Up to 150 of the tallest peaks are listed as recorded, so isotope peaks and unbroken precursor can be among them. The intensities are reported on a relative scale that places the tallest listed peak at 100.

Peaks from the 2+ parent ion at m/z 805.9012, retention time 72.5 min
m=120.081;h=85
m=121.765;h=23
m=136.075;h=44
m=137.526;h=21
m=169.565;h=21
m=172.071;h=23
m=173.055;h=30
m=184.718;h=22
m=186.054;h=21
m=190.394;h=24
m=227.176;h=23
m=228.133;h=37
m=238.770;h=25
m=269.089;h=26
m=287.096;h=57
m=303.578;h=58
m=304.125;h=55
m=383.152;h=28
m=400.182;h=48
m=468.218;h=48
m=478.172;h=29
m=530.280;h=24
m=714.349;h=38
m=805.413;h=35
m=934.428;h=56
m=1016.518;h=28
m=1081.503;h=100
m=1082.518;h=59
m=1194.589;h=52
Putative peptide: GTTHAVFYGFLLNGN
Match confidence: strong
Modifications: none
Chemical formula: C75H107N19O21
Theoretical neutral mass: 1609.7889 Da
Error: -0.6 ppm
Backbone bonds with an ion: 6 of 14
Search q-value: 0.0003
Order taken from the database: G1-A5, V6-F7, Y8-G9, N13-N15
Assigned peaks: 120.081 [F immonium], 136.075 [Y immonium], 172.071 [y2-H2O], 173.055 [y2-NH3], 227.176 [int. LL], 228.133 [int. LN], 287.096 [y3-NH3], 304.125 [y3], 400.182 [y4-NH3], 468.218 [b5], 530.280 [y5], 714.349 [b7], 934.428 [b9], 1081.503 [b10], 1194.589 [b11]

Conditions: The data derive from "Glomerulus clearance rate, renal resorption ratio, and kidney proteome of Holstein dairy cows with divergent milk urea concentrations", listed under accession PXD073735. Biological source: Bos taurus. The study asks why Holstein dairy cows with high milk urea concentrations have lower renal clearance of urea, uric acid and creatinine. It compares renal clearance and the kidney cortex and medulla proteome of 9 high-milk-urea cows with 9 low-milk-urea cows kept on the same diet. The sample: strain: German Holstein; material: kidney cortex and medulla; medium: total mixed ration, 15% crude protein. Digestion was done with trypsin. MS/MS acquired on Q Exactive HF.